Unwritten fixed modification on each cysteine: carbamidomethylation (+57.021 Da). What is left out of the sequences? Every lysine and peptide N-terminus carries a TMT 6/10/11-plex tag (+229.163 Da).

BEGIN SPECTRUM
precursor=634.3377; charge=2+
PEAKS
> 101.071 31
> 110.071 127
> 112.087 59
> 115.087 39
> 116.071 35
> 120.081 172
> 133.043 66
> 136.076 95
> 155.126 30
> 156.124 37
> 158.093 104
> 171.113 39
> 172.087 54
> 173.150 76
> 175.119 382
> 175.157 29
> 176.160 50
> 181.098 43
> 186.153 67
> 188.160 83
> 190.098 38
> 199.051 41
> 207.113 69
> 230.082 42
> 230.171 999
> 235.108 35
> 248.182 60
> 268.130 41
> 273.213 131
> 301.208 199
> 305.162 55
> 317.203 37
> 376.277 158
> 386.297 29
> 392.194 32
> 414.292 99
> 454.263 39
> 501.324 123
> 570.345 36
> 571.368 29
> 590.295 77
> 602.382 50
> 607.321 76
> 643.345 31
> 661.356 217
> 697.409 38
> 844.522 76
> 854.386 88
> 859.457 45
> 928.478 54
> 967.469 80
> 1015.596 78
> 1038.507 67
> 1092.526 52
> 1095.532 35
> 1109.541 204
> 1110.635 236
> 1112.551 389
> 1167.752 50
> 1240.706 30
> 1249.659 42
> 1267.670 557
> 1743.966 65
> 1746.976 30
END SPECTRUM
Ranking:
- ALSCPTSFR: 0.99
PTMs: only the fixed ones
Theoretical neutral mass: 1266.6593 Da
Error: +1.2 ppm
Share of listed intensity explained: 56%
Cleavages seen: 6 of 8
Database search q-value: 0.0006
Species: Homo sapiens
Observed mass: 1266.661 Da
Order not shown by the fragments: P5-T6, S7-F8
Explained peaks: 112.087 = R-NH3 immonium, 120.081 = F immonium, 133.043 = C(cam) immonium, 158.093 = y1-NH3, 175.119 = y1, 230.171 = tag ion, 273.213 = a1, 301.208 = b1, 305.162 = y2-NH3, 386.297 = a2, 392.194 = y3-NH3, 414.292 = b2, 501.324 = b3, 590.295 = y5-NH3, 607.321 = y5, 643.345 = b4-H2O, 661.356 = b4, 854.386 = y7, 859.457 = b6, 928.478 = b7-H2O, 967.469 = y8, 1267.670 = prec

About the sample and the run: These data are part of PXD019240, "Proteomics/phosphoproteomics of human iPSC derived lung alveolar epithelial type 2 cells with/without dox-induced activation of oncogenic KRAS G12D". The biological source of the sample is Homo sapiens. The protein sample was treated with trypsin for digestion. Mass spectrometer: Q Exactive HF-X. Charge deconvolution was applied to those fragments whose charge was readable.